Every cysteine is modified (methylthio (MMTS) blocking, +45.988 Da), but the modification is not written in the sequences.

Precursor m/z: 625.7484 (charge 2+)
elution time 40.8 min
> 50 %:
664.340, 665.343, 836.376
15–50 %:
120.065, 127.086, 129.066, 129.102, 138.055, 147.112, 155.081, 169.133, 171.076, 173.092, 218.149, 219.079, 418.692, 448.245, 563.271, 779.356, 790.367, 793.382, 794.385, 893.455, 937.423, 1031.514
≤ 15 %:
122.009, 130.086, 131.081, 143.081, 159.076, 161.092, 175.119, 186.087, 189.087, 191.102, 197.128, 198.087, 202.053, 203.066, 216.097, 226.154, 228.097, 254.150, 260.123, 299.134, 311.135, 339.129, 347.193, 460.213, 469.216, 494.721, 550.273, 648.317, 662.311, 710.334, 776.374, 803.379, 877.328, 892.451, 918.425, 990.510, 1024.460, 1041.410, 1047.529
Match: AGSTGS(+79.97)FDTEAK
Estimated confidence: 99%
PTMs: phosphorylation on S6
Molecular formula: C48H76N13O24P
Calculated mass: 1249.4864 Da
Precursor error: -3.3 ppm
Bonds covered: 8 of 11
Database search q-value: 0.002
Assignments:
y_8-H3PO4 836.376
y_2 218.149
b_2 129.066
y_1-H2O 129.102
y_1 147.112
y_9-H3PO4 937.423
y_8-H3PO4^2 418.692
y_7-H3PO4 779.356
y_5 563.271
y_6 710.334
b_3-H2O 198.087
b_3 216.097
y_1-NH3 130.086
y_10-H3PO4 1024.460
y_9-H3PO4^2 469.216
b_4-H2O 299.134
y_7 877.328
y_3 347.193

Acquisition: Material from Marchantia polymorpha was analysed. Protein digestion was performed with trypsin. Acquisition: HCD on Orbitrap Exploris 480.